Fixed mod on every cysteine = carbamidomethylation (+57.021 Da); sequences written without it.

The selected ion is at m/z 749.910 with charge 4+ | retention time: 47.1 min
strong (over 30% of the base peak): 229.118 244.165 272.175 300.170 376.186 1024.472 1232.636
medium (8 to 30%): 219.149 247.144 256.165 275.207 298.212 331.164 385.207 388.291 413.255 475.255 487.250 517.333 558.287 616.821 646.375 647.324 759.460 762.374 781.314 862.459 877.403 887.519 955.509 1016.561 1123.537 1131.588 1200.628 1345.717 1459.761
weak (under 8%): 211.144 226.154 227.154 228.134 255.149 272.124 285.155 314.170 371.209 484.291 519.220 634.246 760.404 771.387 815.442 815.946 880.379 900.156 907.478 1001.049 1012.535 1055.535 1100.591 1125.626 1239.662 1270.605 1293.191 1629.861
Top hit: LWIALAEAEKELGLNITDEQIEELKK, probability 0.99
Molecular formula: C135H222N32O44; Calculated monoisotopic mass: 2995.6118 Da; Intensity explained: 51%; Cleavages seen: 18 of 25; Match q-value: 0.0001; Species: Acetivibrio thermocellus; Observed mass: 2995.611 Da; Order not shown by the fragments: L1-W2, A6-E7, A8-K10, E11-L12, G13-L14
Ions assigned: {"228.134": "internal-LN", "256.165": "internal-ALA", "272.124": "internal-AEA", "272.175": "a2", "275.207": "y2", "285.155": "internal-GLN", "298.212": "internal-IAL", "300.170": "b2", "314.170": "internal-LAE", "371.209": "internal-WIA", "385.207": "internal-ALAE", "388.291": "y3", "413.255": "b3", "484.291": "b4", "517.333": "y4", "616.821": "y10²⁺", "646.375": "y5", "759.460": "y6", "815.442": "y14²⁺", "815.946": "y14²⁺ M+1", "887.519": "y7", "1016.561": "y8", "1100.591": "y19²⁺", "1125.626": "b10", "1131.588": "y9", "1200.628": "y21²⁺", "1232.636": "y10", "1345.717": "y11", "1459.761": "y12", "1629.861": "y14"}

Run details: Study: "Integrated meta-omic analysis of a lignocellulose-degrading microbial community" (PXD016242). The sample: organism: SEM1b microbial consortium (Ruminiclostridium thermocellum, Coprothermobacter proteolyticus, Methanothermobacter thermautotrophicus and others); material: cells from culture; medium: spruce cellulose medium; time: 18 h. The digesting enzyme was trypsin. MS instrument: Q Exactive | fragmentation: HCD.